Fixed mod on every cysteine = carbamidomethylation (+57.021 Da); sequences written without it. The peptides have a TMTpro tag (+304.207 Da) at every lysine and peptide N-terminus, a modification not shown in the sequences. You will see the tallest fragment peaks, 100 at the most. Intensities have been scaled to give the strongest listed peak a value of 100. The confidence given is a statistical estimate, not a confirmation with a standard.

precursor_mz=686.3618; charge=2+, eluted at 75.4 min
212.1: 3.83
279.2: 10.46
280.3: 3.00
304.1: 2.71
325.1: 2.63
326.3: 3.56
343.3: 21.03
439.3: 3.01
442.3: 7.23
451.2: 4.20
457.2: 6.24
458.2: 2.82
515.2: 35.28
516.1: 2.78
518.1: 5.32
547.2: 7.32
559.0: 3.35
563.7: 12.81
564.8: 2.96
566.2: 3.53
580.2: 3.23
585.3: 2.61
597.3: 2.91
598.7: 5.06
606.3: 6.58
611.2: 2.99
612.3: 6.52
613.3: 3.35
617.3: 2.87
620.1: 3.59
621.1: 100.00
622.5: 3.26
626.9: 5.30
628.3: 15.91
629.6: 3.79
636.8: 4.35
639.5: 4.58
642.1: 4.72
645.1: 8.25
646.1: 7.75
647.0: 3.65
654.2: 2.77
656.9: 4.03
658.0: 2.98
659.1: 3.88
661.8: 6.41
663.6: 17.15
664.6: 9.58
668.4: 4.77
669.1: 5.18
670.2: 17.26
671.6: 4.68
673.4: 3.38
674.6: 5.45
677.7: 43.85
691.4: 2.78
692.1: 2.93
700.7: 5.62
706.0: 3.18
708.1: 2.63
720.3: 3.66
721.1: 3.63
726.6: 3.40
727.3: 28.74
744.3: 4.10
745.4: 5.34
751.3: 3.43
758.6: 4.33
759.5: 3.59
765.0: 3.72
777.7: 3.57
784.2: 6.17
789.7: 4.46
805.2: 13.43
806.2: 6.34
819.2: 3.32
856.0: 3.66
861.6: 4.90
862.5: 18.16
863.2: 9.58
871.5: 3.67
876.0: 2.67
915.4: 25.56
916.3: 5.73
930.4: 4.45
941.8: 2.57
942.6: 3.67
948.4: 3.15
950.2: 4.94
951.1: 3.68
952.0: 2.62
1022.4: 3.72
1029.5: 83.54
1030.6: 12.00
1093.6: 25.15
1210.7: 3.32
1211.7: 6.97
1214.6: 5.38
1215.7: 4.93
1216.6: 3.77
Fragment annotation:
343.3,y3 +PNL
457.2,y4 +N
645.1,y6 +GM
744.3,y7 +V
930.4,y8 +W
442.3,b1 +H
628.3,b2 +W
727.3,b3 +V
915.4,b5 +GM
1029.5,b6 +N
515.2,b6^2+
563.7,b7^2+ +P
621.1,b8^2+ +N
325.1,y3-H2O
677.7,prec-H2O^2+
916.3,b5 isotope
1030.6,b6 isotope
Candidate: HWVGMNPNL
Certainty: 99%
Other contenders: none close
Modifications: only the fixed ones
Formula: C56[13C]7H95N15[15N]2O15S
Share of listed intensity explained: 50%
Bond coverage: 7 of 8

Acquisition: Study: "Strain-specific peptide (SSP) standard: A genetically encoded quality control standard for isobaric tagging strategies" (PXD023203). Source species: Mus musculus. Mouse liver proteins digested with trypsin, peptides labelled with TMTpro 16-plex, pooled 1:1 across channels, C18 SPE; Orbitrap Eclipse LC-MS with hrMS2, SPS-MS3 or RTS-MS3 acquisition, with or without FAIMS. Cleavage enzyme: trypsin. MS instrument: Orbitrap Eclipse | fragmentation: CID. Low-resolution MS/MS; allow 0.5 m/z on fragment masses.